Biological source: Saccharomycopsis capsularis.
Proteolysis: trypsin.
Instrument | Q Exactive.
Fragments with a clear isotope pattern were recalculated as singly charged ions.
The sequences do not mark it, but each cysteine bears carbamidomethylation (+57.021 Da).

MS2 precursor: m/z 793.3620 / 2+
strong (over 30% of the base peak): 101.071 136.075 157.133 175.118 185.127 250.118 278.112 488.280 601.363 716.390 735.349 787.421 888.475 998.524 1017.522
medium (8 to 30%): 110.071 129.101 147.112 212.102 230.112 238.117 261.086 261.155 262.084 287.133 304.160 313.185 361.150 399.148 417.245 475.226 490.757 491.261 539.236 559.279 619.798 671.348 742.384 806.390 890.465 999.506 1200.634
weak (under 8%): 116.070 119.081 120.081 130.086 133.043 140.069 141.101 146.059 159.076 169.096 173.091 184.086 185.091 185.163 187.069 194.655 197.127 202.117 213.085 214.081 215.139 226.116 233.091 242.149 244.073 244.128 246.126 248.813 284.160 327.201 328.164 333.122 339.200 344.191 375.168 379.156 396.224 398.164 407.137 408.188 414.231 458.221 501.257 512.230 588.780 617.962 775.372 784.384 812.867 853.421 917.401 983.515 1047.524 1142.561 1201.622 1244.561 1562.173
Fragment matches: 101.071: immonium Q, 129.101: y1-H2O, 130.086: y1-NH3, 133.043: immonium C(cam), 136.075: immonium Y, 147.112: y1, 244.128: y2-NH3, 250.118: a2, 261.086: b2-NH3, 261.155: y2, 278.112: b2, 313.185: internal LQA, 344.191: y3-CH4SO, 361.150: b3-H2O, 375.168: internal TCL, 379.156: b3, 396.224: internal QAPV, 408.188: y3, 539.236: y4, 671.348: y6-CH4SO, 735.349: y6, 742.384: y7-CH4SO, 806.390: y7, 1047.524: y9
Suggested sequence: NYTCLQAPVMM(+15.99)NK [0.70]; or NYTCLQAPVM(+15.99)MNK [0.25]
These differ only in where the modification sits.
Precursor neutral mass: 1584.709 Da